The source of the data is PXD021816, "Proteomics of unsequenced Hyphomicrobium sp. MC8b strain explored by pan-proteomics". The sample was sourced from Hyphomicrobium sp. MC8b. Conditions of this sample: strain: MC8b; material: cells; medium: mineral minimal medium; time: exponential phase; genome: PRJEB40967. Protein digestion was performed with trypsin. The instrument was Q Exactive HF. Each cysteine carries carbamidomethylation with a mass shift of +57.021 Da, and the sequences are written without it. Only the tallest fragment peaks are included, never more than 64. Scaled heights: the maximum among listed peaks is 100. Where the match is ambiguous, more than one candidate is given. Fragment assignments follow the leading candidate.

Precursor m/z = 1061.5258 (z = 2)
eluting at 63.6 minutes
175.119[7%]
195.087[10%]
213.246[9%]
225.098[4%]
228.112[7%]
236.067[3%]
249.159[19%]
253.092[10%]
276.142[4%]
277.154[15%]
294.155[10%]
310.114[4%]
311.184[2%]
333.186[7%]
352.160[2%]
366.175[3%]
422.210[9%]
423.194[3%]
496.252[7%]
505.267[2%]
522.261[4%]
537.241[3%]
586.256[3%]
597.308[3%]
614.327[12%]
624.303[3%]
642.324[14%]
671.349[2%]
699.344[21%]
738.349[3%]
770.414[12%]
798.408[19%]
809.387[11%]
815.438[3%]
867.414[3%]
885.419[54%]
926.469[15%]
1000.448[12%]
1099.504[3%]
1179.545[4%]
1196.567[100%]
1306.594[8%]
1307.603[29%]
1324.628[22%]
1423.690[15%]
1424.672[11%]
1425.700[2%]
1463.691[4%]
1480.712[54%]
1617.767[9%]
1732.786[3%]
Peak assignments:
y1	175.12
HG internal	195.09
DH-CO internal	225.10
a2	249.16
DH internal	253.09
b2	277.15
HGV internal	294.16
DHG internal	310.11
y3	333.19
LDH internal	366.18
HGVQ internal	422.21
LDHG internal	423.19
y4	496.25
b4	505.27
a5	614.33
y5	624.30
b5	642.32
a6	671.35
b6	699.34
y6	738.35
a7	770.41
b7	798.41
y14^2+	809.39
y7-H2O	867.41
y7	885.42
b8	926.47
y8	1000.45
y9	1099.50
y10-NH3	1179.55
y10	1196.57
y11-H2O	1306.59
y11-NH3	1307.60
y11	1324.63
y12	1423.69
y13-NH3	1463.69
y13	1480.71
y14	1617.77
y15	1732.79
Candidates, best first: {"YLLDHGVQPVDFNQYGTR": "high"}
Modified residues: none; Chemical formula: C96H140N26O29; Monoisotopic mass: 2121.0280 Da; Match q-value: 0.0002; Precursor neutral mass: 2121.037 Da; Order not shown by the fragments: Y1-L2, G16-T17